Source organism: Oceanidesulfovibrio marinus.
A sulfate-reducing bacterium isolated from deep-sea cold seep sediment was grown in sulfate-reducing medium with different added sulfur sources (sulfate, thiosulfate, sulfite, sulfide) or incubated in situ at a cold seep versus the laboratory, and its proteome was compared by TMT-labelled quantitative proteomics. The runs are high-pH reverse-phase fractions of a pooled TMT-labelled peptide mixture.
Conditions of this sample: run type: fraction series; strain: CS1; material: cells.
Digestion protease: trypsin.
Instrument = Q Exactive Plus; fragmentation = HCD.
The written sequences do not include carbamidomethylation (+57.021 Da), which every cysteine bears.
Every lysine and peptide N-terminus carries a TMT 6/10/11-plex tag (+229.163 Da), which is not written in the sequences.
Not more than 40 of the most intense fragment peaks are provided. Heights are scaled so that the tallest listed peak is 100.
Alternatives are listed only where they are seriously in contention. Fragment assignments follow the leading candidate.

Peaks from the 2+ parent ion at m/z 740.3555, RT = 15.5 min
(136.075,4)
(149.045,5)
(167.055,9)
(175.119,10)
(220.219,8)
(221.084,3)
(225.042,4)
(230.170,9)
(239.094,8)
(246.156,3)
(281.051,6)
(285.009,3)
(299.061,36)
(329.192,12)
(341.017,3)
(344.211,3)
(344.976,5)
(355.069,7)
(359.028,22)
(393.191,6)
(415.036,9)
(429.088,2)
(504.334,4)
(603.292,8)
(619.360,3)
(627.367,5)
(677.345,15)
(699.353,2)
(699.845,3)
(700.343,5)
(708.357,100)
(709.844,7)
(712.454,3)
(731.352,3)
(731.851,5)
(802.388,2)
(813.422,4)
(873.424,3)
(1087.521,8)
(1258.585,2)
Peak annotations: 175.119 y1+; 230.170 tag ion; 329.192 y3-CH4SO+; 344.211 b1+; 393.191 y3+; 603.292 b4+; 708.357 parent-CH4SO++; 731.352 b5+; 802.388 b6+; 813.422 y8-CH4SO+; 873.424 b7+; 1087.521 b9+
Interpretation: NSGDQAAVDAM[+15.9949]R
Conf.: high
PTMs: oxidation on M11
Calculated mass: 1478.6986 Da
Error: -1.5 ppm
Matched intensity: 47%
Bonds covered: 7 of 11
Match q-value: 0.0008